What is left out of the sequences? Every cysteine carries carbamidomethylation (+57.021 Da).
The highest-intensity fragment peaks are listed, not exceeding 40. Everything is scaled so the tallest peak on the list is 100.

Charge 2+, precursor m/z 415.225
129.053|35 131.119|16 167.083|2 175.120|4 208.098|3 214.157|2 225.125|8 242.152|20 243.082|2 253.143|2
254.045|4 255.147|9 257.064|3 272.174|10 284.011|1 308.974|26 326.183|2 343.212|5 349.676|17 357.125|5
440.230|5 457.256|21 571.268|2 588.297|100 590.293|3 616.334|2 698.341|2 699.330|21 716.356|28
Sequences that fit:
1) IQMNAPR (confidence 99%)
Modifications: none
Molecular formula: C34H60N12O10S
Intensity explained: 66%
Source protein: Calcium-activated chloride channel regulator 2 (CLCA2, Q9UQC9)
Protein positions: 721-727
Stretches of unproven order: none
What each peak is:
129.053|35 [?] 131.119|16 [?] 167.083|2 [?] 175.120|4 [y1] 208.098|3 [?] 214.157|2 [a2] 225.125|8 [b2-NH3] 242.152|20 [b2] 243.082|2 [?] 253.143|2 [?]
254.045|4 [?] 255.147|9 [y2-NH3] 257.064|3 [?] 272.174|10 [y2] 284.011|1 [?] 308.974|26 [?] 326.183|2 [y3-NH3] 343.212|5 [y3] 349.676|17 [?] 357.125|5 [?]
440.230|5 [y4-NH3] 457.256|21 [y4] 571.268|2 [y5-NH3] 588.297|100 [y5] 590.293|3 [?] 616.334|2 [?] 698.341|2 [?] 699.330|21 [y6-NH3] 716.356|28 [y6]

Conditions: Origin (species): Homo sapiens. The data were collected using HCD fragmentation.